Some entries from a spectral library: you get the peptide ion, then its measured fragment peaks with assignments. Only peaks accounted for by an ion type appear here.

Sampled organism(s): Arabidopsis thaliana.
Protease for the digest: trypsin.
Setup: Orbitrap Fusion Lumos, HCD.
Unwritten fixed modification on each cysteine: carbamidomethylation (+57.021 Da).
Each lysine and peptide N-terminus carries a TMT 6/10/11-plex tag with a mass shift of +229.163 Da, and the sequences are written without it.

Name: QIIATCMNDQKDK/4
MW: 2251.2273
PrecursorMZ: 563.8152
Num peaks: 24
133.043 18 C(cam) immonium
230.170 26 cleaved tag
358.229 35 b1
376.276 30 y1
424.784 28 y3^2+
471.313 96 b2
480.300 14 y4-NH3^2+
488.814 47 y4^2+
491.303 15 y2
546.327 44 y5^2+
584.397 61 b3
594.836 18 y6-NH3^2+
603.348 100 y6^2+
655.434 63 b4
660.357 11 y7-NH3^2+
668.868 71 y7^2+
738.471 21 b5-H2O
740.373 14 y8-NH3^2+
748.884 36 y8^2+
756.481 25 b5
799.407 26 y9^2+
834.925 12 y10^2+
898.501 9 b6-H2O
916.512 11 b6
Reliability: 99%